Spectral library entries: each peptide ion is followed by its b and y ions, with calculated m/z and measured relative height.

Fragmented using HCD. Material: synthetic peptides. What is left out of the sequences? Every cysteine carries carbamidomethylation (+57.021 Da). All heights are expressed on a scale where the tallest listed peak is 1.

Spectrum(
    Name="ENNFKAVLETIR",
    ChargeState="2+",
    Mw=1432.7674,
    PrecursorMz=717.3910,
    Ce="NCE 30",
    mz=[1190.689, 916.489, 803.405, 801.483, 730.446, 704.336, 652.870, 633.299, 631.377, 595.848, 538.827, 518.293, 389.251, 288.203, 244.093, 175.119],
    intensity=[0.100, 0.020, 0.030, 1.000, 0.500, 0.020, 0.040, 0.050, 0.480, 0.310, 0.020, 0.230, 0.150, 0.040, 0.150, 0.080],
    annotation=["y10", "b8", "b7", "y7", "y6", "b6", "y11++", "b5", "y5", "y10++", "y9++", "y4", "y3", "y2", "b2", "y1"]
)

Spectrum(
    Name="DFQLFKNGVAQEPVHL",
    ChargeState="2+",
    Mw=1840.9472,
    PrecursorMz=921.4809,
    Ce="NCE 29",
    mz=[1377.680, 1338.716, 1191.648, 1063.553, 1049.542, 949.510, 893.452, 892.489, 793.420, 790.433, 726.404, 722.383, 669.862, 651.314, 594.325, 504.245, 465.282, 391.161, 269.161, 263.103],
    intensity=[0.077, 0.231, 0.308, 0.385, 0.154, 0.308, 0.154, 0.077, 0.308, 0.308, 0.077, 0.077, 0.154, 0.154, 0.154, 0.539, 0.615, 0.846, 1.000, 0.231],
    annotation=["b12", "y12", "y11", "y10", "b9", "y9", "b7", "y8", "y7", "y14++", "y13++", "y6", "y12++", "b5", "y5", "b4", "y4", "b3", "y2", "b2"]
)

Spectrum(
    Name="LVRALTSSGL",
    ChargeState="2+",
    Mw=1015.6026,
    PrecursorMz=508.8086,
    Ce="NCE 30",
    mz=[903.526, 885.515, 828.494, 804.457, 741.462, 654.430, 553.382, 464.235, 443.261, 440.298, 414.751, 371.235, 369.261, 363.187, 327.719, 276.155, 213.160, 189.123, 132.102],
    intensity=[0.060, 0.790, 0.660, 0.170, 0.410, 0.380, 0.320, 0.070, 0.020, 0.060, 0.010, 0.040, 0.090, 0.100, 0.040, 0.310, 0.060, 1.000, 0.710],
    annotation=["y9", "b9", "b8", "y8", "b7", "b6", "b5", "y5", "b9++", "b4", "b8++", "b7++", "b3", "y4", "b6++", "y3", "b2", "y2", "y1"]
)

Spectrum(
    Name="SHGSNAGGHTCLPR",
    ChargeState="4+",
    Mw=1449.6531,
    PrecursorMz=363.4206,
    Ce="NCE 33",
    mz=[783.393, 646.334, 545.286, 483.195, 455.214, 453.694, 449.222, 420.711, 392.200, 385.256, 369.152, 282.120, 272.172, 225.098, 175.119],
    intensity=[0.030, 0.660, 0.360, 0.240, 0.030, 0.050, 0.250, 0.110, 0.240, 0.120, 0.130, 0.190, 1.000, 0.750, 0.670],
    annotation=["y6", "y5", "y4", "b5", "y13+++", "b10++", "y8++", "y7++", "y6++", "y3", "b4", "b3", "y2", "b2", "y1"]
)

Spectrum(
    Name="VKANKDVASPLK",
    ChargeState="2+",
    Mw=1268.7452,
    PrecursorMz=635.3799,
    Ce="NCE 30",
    mz=[1170.684, 1123.647, 1042.589, 971.552, 913.510, 826.478, 755.441, 729.414, 656.373, 614.387, 585.846, 562.327, 541.346, 521.798, 515.319, 505.785, 457.259, 444.282, 357.250, 299.208, 260.197, 228.171, 147.113],
    intensity=[0.030, 0.160, 1.000, 0.190, 0.360, 0.120, 0.070, 0.200, 0.140, 0.160, 0.670, 0.030, 0.090, 0.140, 0.090, 0.090, 0.020, 0.200, 0.400, 0.040, 0.040, 0.230, 0.270],
    annotation=["y11", "b11", "y10", "y9", "b9", "b8", "b7", "y7", "b6", "y6", "y11++", "b11++", "b5", "y10++", "y5", "b10++", "b9++", "y4", "y3", "b3", "y2", "b2", "y1"]
)

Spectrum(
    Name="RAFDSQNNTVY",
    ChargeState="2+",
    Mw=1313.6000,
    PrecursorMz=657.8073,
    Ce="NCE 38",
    mz=[1133.533, 1034.465, 933.417, 819.374, 705.331, 577.273, 517.736, 490.241, 467.212, 410.191, 375.214, 289.140, 281.150, 228.146, 182.081],
    intensity=[0.020, 0.200, 0.290, 0.530, 0.640, 0.390, 0.110, 1.000, 0.070, 0.040, 0.220, 0.020, 0.110, 0.090, 0.240],
    annotation=["b10", "b9", "b8", "b7", "b6", "b5", "b9++", "b4", "b8++", "b7++", "b3", "b5++", "y2", "b2", "y1"]
)

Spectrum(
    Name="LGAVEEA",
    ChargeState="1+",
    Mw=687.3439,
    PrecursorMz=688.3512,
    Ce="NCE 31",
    mz=[470.261, 348.140, 341.218, 242.150, 219.098, 171.113],
    intensity=[0.100, 0.080, 0.210, 1.000, 0.060, 0.330],
    annotation=["b5", "y3", "b4", "b3", "y2", "b2"]
)